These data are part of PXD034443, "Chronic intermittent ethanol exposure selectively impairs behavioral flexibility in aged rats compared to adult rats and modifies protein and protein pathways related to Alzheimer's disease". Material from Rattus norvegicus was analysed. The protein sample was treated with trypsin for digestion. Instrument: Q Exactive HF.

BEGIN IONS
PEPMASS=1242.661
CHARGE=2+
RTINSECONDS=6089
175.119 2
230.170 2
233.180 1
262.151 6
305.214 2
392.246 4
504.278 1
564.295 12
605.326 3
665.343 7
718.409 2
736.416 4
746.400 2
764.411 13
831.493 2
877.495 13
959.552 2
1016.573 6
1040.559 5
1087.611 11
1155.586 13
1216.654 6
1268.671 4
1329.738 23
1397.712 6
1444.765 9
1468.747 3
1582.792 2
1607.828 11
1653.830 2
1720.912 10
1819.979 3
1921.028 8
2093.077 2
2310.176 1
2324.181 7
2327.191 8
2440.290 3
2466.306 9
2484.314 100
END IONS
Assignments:
m/z 175.119: y1+ +R
m/z 262.151: y2+ +S
m/z 504.278: y4+ +LE
m/z 605.326: y5+ +T
m/z 718.409: y6+ +L
m/z 831.493: y7+ +L
m/z 959.552: y9+ +GA
m/z 1016.573: y10+ +G
m/z 1087.611: y11+ +A
m/z 1216.654: y12+ +E
m/z 1329.738: y13+ +L
m/z 1444.765: y14+ +D
m/z 1607.828: y15+ +Y
m/z 1720.912: y16+ +L
m/z 1819.979: y17+ +V
m/z 1921.028: y18+ +T
m/z 2093.077: y20+ +GD
m/z 392.246: b1+ +[+304.2071]-S
m/z 564.295: b3+ +GD
m/z 665.343: b4+ +T
m/z 764.411: b5+ +V
m/z 877.495: b6+ +L
m/z 1040.559: b7+ +Y
m/z 1155.586: b8+ +D
m/z 1268.671: b9+ +L
m/z 1397.712: b10+ +E
m/z 1468.747: b11+ +A
m/z 1582.792: b13+ +GG
m/z 1653.830: b14+ +A
m/z 746.400: b5-H2O+
m/z 736.416: a5+
m/z 2484.314: p+
m/z 305.214: intact tag
Best match: [+304.2071]-SGDTVLYDLEAGGALLTLESR [0.99]
Mods: a TMTpro tag on the N-terminus
Molecular formula: C102[13C]7H179N25[15N]2O38
Theoretical neutral mass: 2483.3080 Da
Matched intensity: 90%
Cleavages seen: 18 of 20
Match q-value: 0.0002
Observed mass: 2483.307 Da
Order taken from the database: G2-D3, L18-E19